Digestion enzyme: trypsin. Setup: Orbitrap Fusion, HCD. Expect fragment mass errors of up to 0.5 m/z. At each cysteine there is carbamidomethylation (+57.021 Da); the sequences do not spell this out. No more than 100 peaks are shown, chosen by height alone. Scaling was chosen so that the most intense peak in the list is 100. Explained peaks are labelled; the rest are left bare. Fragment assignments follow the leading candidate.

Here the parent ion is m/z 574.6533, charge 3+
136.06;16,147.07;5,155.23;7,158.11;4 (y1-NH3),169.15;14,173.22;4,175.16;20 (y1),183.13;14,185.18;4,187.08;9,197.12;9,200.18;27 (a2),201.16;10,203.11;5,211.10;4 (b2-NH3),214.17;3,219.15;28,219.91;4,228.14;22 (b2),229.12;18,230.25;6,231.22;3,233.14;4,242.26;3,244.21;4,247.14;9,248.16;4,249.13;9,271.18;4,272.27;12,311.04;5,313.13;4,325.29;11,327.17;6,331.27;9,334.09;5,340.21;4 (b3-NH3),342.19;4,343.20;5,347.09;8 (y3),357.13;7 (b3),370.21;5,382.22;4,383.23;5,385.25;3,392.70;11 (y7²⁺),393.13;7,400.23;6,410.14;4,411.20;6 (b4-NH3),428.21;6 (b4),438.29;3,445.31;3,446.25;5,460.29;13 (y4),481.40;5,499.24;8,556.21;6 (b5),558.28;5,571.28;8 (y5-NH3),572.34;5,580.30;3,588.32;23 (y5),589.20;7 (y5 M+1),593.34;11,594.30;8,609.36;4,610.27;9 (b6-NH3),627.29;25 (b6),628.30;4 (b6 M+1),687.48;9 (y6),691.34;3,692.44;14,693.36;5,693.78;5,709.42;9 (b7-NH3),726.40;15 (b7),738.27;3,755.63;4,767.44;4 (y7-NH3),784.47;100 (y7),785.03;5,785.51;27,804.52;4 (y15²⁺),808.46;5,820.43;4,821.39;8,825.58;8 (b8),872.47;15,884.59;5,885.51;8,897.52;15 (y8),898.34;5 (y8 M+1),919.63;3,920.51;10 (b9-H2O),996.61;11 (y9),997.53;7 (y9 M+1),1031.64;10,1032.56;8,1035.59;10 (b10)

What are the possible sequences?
{"NLEAQAVVLPVQLGDR": "99%"}